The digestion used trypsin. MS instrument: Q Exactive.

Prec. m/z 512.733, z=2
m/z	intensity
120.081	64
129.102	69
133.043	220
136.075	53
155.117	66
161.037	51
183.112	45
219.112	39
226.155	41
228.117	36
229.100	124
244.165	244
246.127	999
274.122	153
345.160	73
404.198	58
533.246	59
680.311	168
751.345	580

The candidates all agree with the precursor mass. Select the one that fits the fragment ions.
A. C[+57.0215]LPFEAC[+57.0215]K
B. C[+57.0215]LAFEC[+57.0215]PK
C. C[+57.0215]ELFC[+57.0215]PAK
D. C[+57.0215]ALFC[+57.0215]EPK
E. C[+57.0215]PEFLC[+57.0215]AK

The answer is C[+57.0215]LAFEC[+57.0215]PK, option B. Matching the b and y ions to the spectrum gives 2 for A, 7 for B, 0 for C, 4 for D and 0 for E.

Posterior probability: 99%
Peaks accounted for: 120.081: imm F, 129.102: y1-H2O, 133.043: a1, 219.112: int(AF), 226.155: y2-H2O, 244.165: y2, 246.127: a2, 274.122: b2, 345.160: b3, 404.198: y3, 533.246: y4, 680.311: y5, 751.345: y6